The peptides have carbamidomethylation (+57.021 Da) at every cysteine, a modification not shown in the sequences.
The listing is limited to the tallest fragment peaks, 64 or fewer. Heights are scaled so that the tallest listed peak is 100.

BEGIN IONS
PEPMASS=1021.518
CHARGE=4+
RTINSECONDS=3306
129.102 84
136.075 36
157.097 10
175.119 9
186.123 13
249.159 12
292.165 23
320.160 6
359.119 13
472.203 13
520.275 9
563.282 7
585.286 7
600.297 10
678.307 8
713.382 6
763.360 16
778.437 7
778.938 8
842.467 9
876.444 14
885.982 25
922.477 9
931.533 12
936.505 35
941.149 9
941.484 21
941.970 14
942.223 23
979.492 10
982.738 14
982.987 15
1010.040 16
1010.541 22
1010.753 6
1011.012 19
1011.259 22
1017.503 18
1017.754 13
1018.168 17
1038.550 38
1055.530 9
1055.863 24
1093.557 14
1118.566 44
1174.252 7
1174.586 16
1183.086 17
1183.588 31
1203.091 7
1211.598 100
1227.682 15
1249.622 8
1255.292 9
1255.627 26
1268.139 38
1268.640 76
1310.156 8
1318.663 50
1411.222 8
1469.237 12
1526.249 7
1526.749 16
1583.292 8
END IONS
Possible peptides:
1. (+43.01)-LYKDDQLLDDGKTLGECGFTSQTARPQAPATVGLAFR | 99%
Mods: carbamylation on the N-terminus | Formula: C177H280N50O59S | Explained intensity: 75% | From protein: Elongin-B (ELOB, Q15370) | Location: 44-80 | Measured neutral mass: 4082.043 Da | Stretches of unproven order: K3-D4, Q6-L7, G11-K12, T23-R25, P26-A28, P29-F36
Assigned peaks: 175.119 = y_1, 931.533 = y_9, 1227.682 = y_12, 778.437 = y_15²⁺, 842.467 = y_16²⁺, 885.982 = y_17²⁺, 936.505 = y_18²⁺, 1010.040 = y_19²⁺, 1038.550 = y_20²⁺, 1118.566 = y_21²⁺, 1183.086 = y_22²⁺, 1211.598 = y_23²⁺, 1268.139 = y_24²⁺, 1318.663 = y_25²⁺, 1411.222 = y_27²⁺, 941.149 = y_27³⁺, 979.492 = y_28³⁺, 1526.249 = y_29²⁺, 1055.530 = y_30³⁺, 1255.292 = y_35³⁺, 157.097 = b_1, 320.160 = b_2, 563.282 = b_4, 678.307 = b_5, 1203.091 = y_23-NH3²⁺, 1310.156 = y_25-NH3²⁺, 129.102 = a_1, 292.165 = a_2, 186.123 = int GK, 359.119 = int DDQ, 472.203 = int DDQL, 136.075 = imm. Y, 778.938 = y_15²⁺ iso1, 941.484 = y_27³⁺ iso1, 1010.541 = y_19²⁺ iso1, 1055.863 = y_30³⁺ iso1, 1183.588 = y_22²⁺ iso1, 1255.627 = y_35³⁺ iso1, 1268.640 = y_24²⁺ iso1, 1526.749 = y_29²⁺ iso1

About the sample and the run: The sample analysed here came from Homo sapiens. Conditions of this sample: clinical group: histologically normal; time: fetal; material: testis; extract: basic reversed-phase peptide fractionation; method: basic reversed-phase fractionation, LTQ Orbitrap Elite; fraction: 28. Digestion enzyme: trypsin. Fragmentation: HCD.